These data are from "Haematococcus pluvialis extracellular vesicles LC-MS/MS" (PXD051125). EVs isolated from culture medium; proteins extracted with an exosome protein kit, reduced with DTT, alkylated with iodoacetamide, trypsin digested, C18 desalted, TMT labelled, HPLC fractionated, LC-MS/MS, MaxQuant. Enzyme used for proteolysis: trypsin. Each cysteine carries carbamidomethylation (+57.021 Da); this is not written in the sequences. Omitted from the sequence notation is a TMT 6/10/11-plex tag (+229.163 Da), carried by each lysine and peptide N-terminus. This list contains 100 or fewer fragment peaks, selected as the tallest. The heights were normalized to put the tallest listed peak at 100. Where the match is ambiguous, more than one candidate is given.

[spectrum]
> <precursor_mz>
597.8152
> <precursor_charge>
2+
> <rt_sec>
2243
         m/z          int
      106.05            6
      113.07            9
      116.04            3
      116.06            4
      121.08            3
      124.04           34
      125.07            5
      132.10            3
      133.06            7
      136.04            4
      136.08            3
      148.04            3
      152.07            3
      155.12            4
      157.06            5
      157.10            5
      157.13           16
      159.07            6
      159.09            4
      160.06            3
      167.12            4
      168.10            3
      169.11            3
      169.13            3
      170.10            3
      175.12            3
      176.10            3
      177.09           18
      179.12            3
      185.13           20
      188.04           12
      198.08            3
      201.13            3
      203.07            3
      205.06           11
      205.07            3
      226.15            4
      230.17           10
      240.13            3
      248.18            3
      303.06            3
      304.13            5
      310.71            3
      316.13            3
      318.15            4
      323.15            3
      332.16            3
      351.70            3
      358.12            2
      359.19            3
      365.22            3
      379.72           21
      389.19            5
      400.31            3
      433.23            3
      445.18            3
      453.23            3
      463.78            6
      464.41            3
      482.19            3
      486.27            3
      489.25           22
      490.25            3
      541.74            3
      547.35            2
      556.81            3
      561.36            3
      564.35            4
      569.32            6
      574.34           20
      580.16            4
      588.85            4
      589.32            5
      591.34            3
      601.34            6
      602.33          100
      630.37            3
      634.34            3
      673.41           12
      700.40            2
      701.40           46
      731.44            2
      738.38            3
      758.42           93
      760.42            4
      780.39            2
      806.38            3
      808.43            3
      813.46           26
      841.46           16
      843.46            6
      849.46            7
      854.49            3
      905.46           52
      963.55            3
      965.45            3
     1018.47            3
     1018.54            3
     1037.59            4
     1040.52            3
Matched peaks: 106.05 = y1 | 177.09 = y2 | 489.25 = b3 | 602.33 = b4 | 701.40 = b5 | 758.42 = b6 | 905.46 = b7 | 1018.54 = b8 | 159.07 = y2-18 | 841.46 = b7-64 | 574.34 = a4 | 673.41 = a5 | 157.10 = internal-VG | 157.13 = internal-LA-28 | 185.13 = internal-LA | 205.06 = internal-GM[Oxidation] | 304.13 = internal-VGM[Oxidation] | 318.15 = internal-GM[Oxidation]L | 332.16 = internal-M[Oxidation]LA
Assignment: DSGLVGM[Oxidation]LAS
Confidence: high
Formula: C47[13C]4H88N11[15N]O18S
Precursor error: -0.5 ppm
Cleavages seen: 7 of 9
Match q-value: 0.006
Source protein: MPPA2 protein (HaLaN_01507, A0A699YG22)
Protein positions: 396-405
Observed mass: 1193.616 Da
Termini: one end was not made by the enzyme
Order taken from the database: D1-G3